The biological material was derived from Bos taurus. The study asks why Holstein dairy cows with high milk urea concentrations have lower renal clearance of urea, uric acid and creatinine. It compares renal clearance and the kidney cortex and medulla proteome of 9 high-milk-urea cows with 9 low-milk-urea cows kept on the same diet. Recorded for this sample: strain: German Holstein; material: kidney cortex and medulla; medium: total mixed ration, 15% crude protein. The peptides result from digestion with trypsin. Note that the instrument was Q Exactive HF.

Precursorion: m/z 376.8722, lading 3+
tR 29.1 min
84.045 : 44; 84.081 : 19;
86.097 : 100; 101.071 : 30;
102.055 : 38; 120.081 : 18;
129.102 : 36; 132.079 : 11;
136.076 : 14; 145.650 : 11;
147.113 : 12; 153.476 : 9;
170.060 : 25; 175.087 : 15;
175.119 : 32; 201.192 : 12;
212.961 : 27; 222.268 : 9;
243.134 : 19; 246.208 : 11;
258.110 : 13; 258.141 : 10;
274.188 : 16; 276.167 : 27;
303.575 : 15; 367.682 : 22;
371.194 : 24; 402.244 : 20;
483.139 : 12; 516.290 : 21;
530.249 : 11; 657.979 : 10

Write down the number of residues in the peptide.
9 residues.

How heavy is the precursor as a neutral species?
Neutral mass: 1127.595 Da; formula: (m/z − 1.00728) × 3.

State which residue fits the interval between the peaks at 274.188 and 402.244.
Taking the difference yields 128.056, in agreement with glutamine (Q), residue mass 128.059.

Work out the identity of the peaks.
ion	m/z
y1	175.119
y2	274.188
y3	402.244
y4	516.290
b2	243.134
b3	371.194
immonium E-18	84.045
immonium L/I	86.097
immonium Q	101.071
immonium E	102.055

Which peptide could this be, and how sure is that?
LEQLENQVR
Probability correct: 99%

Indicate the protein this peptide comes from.
BRI3 binding protein (BRI3BP, F6QPX6), residues 243 to 251.

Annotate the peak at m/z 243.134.
The annotation at m/z 243.134 is b2, which stands for the first 2 residues (LE), charge 1+.